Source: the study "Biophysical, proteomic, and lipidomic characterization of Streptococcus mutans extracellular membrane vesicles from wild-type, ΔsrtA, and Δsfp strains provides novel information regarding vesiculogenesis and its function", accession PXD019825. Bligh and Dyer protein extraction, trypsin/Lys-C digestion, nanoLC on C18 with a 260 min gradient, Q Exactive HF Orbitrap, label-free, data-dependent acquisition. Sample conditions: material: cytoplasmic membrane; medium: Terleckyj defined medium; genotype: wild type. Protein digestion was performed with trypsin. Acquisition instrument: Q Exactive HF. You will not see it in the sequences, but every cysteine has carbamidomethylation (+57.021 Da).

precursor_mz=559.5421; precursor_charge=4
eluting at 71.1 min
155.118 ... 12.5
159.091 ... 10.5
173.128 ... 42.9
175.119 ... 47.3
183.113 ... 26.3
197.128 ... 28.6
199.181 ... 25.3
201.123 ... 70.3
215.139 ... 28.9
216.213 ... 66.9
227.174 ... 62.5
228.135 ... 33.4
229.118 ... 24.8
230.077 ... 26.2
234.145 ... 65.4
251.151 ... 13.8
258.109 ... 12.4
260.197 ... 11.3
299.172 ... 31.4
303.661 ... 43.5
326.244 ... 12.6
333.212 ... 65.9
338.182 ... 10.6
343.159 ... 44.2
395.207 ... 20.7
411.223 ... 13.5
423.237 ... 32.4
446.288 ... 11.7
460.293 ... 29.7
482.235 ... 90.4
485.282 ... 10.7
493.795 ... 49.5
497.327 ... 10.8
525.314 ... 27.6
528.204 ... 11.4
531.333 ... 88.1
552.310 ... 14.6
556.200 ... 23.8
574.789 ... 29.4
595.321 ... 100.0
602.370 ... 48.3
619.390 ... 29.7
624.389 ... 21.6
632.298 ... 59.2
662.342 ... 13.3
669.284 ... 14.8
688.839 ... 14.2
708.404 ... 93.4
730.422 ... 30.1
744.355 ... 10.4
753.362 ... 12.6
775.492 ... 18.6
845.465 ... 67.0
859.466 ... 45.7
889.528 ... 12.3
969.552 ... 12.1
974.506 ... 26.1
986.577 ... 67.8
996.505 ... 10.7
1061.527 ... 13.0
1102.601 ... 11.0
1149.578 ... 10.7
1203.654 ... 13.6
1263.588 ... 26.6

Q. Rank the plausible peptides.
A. KFLAAAQEIDSSEHLISGYR, probability 99%

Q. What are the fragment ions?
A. 175.12 y(1)+; 338.18 y(2)+; 395.21 y(3)+; 482.24 y(4)+; 595.32 y(5)+; 708.40 y(6)+; 845.47 y(7)+; 423.24 y(7)++; 974.51 y(8)+; 1061.53 y(9)+; 574.79 y(10)++; 1263.59 y(11)+; 632.30 y(11)++; 688.84 y(12)++; 753.36 y(13)++; 460.29 b(4)+; 531.33 b(5)+; 602.37 b(6)+; 730.42 b(7)+; 859.47 b(8)+; 744.36 y(13)-H2O++; 173.13 int(IS-CO); 183.11 int(IS-H2O); 199.18 int(LI-CO); 201.12 int(IS); 227.17 int(LI); 229.12 int(ID); 251.15 int(HL); 258.11 int(QE)

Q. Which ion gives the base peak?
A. m/z 595.321 = y(5)+; the last 5 residues (ISGYR), charge 1+.

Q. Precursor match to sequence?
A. Error in ppm: +2.7 (calculated m/z 559.5406).

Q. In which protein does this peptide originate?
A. D-alanyl-D-alanine carboxypeptidase family protein (IGS65_008015, A0A0A8K896), residues 103 to 122 (other genes whose proteins hold it: 2).

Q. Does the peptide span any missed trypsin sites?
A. Number missed: 1, directly after K1.